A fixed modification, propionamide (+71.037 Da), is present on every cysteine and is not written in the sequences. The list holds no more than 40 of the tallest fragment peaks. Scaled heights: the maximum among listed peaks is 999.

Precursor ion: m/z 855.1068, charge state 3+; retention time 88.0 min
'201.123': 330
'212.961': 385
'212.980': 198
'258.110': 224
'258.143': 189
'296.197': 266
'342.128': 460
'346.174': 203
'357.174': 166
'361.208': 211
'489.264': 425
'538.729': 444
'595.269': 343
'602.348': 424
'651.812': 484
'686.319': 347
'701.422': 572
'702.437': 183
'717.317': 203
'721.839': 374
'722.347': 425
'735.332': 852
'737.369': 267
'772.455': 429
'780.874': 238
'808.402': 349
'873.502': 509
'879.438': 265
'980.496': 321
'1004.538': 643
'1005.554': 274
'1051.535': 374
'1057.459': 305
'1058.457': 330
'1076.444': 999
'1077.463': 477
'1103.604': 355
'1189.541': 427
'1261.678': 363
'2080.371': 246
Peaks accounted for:
  201.12 internal LS
  258.14 internal SAV
  342.13 internal PDE
  357.17 internal LQD
  361.21 y3
  489.26 y4
  538.73 b10^2+
  595.27 b11^2+
  602.35 y5
  651.81 b12^2+
  686.32 b13-H2O^2+
  701.42 y6
  717.32 b7-H2O
  721.84 b14-H2O^2+
  722.35 b14-H2O^2+ isotope
  735.33 b7
  772.46 y7
  873.50 y8
  1004.54 y9
  1076.44 b10
  1103.60 y10
  1189.54 b11
  1261.68 y12
Sequence: [Formyl]-GGFKDTTPDELLSAVMTAVLQDVK
Confidence: tentative, 55%
Close rivals: none

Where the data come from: This sample is of Bos taurus origin. Sample conditions: strain: German Holstein; material: kidney cortex and medulla; medium: total mixed ration, 15% crude protein. The digestion used trypsin. Which instrument? Q Exactive HF.